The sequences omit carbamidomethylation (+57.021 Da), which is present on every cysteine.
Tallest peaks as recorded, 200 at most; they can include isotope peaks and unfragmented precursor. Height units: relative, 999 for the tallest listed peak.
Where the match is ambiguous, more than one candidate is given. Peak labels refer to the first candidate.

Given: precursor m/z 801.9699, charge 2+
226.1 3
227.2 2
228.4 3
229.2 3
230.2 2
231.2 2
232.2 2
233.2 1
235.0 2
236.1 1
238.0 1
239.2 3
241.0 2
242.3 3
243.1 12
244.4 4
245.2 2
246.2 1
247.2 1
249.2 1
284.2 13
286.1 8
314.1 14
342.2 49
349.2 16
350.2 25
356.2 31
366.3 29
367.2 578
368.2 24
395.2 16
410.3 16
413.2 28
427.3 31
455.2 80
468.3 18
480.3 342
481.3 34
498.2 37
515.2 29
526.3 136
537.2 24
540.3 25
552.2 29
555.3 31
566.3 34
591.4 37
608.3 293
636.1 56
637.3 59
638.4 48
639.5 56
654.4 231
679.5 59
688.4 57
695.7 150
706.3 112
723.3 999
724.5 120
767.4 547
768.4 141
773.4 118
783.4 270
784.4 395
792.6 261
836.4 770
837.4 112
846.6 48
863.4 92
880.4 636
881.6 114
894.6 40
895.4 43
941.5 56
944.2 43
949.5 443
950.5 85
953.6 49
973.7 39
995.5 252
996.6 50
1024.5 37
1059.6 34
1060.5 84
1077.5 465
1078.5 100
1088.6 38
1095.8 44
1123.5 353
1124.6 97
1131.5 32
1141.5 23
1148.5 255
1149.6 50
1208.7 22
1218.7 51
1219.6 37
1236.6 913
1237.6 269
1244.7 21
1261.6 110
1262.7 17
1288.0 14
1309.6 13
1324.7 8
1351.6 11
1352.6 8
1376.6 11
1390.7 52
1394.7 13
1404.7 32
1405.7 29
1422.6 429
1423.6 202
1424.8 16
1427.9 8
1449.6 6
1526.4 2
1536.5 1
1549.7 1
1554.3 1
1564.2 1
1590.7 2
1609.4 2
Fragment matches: 342.2 [b3], 350.2 [y2-NH3], 367.2 [y2], 368.2 [y2 M+1], 427.3 [a4], 455.2 [b4], 480.3 [y3], 481.3 [y3 M+1], 498.2 [a5], 526.3 [b5], 591.4 [y4-NH3], 608.3 [y4], 637.3 [b6-NH3], 654.4 [b6], 695.7 [y11++], 706.3 [y5-NH3], 723.3 [y5], 724.5 [y5 M+1], 767.4 [b7], 768.4 [b7 M+1], 836.4 [y6], 837.4 [y6 M+1], 863.4 [b8-NH3], 880.4 [b8], 881.6 [b8 M+1], 949.5 [y7], 950.5 [y7 M+1], 995.5 [b9], 996.6 [b9 M+1], 1059.6 [y8-H2O], 1060.5 [y8-NH3], 1077.5 [y8], 1078.5 [y8 M+1], 1123.5 [b10], 1124.6 [b10 M+1], 1131.5 [y9-NH3], 1148.5 [y9], 1149.6 [y9 M+1], 1208.7 [a11], 1218.7 [b11-H2O], 1236.6 [b11], 1237.6 [b11 M+1], 1244.7 [y10-NH3], 1261.6 [y10], 1262.7 [y10 M+1], 1390.7 [y11], 1404.7 [b12-H2O], 1422.6 [b12], 1423.6 [b12 M+1]
Peptide call: VLELAQLLDQIWR[Label:13C(6)]
Estimated confidence: confident
Mods: a heavy SILAC label on R13 | Elemental formula: C68[13C]6H121N19O20 | Error: +1.0 ppm | Cleavages seen: 11 of 12 | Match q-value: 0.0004 | Precursor neutral mass: 1601.925 Da

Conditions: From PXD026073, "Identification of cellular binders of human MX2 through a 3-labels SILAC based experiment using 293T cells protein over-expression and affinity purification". Species sampled: Homo sapiens. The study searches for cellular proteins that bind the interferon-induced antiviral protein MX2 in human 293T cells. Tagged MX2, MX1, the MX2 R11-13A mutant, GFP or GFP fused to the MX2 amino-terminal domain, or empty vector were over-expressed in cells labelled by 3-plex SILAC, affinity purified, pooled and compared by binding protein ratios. Sample details: strain: 293T; material: cell lysate; extract: streptavidin affinity purification. For digestion, trypsin was used. Measured on LTQ Orbitrap Velos. Fragment tolerance: 0.5 m/z.